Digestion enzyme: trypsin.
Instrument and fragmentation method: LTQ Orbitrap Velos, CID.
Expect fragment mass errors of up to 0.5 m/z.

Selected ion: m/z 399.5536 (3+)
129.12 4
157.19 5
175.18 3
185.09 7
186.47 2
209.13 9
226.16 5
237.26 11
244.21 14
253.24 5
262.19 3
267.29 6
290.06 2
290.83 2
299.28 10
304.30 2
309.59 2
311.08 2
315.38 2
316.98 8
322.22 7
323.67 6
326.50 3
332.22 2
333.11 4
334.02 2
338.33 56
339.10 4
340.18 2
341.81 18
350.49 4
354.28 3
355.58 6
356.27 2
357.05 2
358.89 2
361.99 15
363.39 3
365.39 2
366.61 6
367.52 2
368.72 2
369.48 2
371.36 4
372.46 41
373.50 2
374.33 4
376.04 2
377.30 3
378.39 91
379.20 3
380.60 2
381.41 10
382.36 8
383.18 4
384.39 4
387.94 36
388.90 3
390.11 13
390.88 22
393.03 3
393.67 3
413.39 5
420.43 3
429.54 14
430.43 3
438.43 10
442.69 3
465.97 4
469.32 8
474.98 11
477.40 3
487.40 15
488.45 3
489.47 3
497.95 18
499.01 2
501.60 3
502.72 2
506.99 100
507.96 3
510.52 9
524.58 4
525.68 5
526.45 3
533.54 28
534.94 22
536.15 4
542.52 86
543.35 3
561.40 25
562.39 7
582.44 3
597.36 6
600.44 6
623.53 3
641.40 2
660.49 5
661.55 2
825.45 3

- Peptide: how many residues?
  Peptide length = 10 residues.

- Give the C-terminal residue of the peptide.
  Lysine, i.e. K.

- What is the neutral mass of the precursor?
  The value is 1195.639 Da, the product of (m/z − 1.00728) and 3.

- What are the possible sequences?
  LAHQM[+15.9949]LDKPK
Reliability: 0.99
Runners-up: -

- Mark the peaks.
  244.21	y2+
299.28	b5++
322.22	b3+
338.33	y8+++
361.99	y9+++
372.46	y3+
373.50	y3+ iso1
429.54	y7-H2O++
438.43	y7++
487.40	y4+
488.45	y4+ iso1
497.95	y8-H2O++
506.99	y8++
533.54	y9-H2O++
542.52	y9++
597.36	b5+
600.44	y5+
825.45	b7+

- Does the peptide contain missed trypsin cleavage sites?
  It has none.

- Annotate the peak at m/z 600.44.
  At m/z 600.44 the ion is y5+, which denotes the last 5 residues (LDKPK), charge 1+.

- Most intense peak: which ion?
  You are looking at y8++ at m/z 506.99, which corresponds to the last 8 residues (HQMLDKPK), charge 2+.

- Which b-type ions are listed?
  b3, b5 and b7.